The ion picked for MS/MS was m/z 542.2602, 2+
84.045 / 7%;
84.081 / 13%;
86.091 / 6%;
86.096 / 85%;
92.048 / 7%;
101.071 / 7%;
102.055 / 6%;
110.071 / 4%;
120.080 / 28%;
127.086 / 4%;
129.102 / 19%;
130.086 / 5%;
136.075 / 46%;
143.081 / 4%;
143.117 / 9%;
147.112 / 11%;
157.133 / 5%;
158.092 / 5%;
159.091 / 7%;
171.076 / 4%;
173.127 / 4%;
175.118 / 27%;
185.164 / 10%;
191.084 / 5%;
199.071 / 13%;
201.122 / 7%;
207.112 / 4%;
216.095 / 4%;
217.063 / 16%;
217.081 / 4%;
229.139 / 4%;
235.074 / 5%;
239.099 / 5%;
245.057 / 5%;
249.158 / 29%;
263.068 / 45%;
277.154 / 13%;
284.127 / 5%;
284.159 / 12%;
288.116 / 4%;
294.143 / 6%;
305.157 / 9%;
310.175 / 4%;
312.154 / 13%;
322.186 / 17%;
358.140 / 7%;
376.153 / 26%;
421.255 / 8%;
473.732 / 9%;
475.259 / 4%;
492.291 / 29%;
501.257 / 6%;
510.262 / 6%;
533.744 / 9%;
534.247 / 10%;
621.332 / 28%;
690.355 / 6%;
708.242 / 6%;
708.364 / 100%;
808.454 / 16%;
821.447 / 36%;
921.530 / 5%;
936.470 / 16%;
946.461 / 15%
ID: M(+15.99)DLSEAVFR
Match probability: 99%
PTMs: oxidation on M1; Elemental formula: C46H74N12O16S; Calculated monoisotopic mass: 1082.5066 Da; Matched intensity: 64%; Backbone bonds with an ion: 8 of 8; Neutral mass: 1082.506 Da
Fragment ions: imm(E-18) 84.045, imm(L/I) 86.096, imm(E) 102.055, imm(F) 120.080, y1-17 158.092, int LS-28 173.127, y1 175.118, b2-64 199.071, int LS 201.122, int SE 217.081, a2 235.074, b2-18 245.057, b2 263.068, int SEA 288.116, y2-17 305.157, b3-64 312.154, y2 322.186, b3-18 358.140, b3 376.153, y3 421.255, y4-17 475.259, y4 492.291, p-64(2+) 510.262, p-17(2+) 533.744, p-17(2+) isotope 534.247, y5 621.332, y6-18 690.355, y6 708.364, y7 821.447, y8 936.470

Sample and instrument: The sample: organism: bacterioplankton community (unclassified bacteria); material: seawater, 0.2-3 µm filter fraction (free-living bacteria); setting: coastal North Sea, 1 m depth, spring phytoplankton bloom; time: sampling day 7; time of day: 9 pm (late); fraction: gel slice 19. The enzyme used for digestion was trypsin. The spectra come from Q Exactive, and fragmentation was by HCD.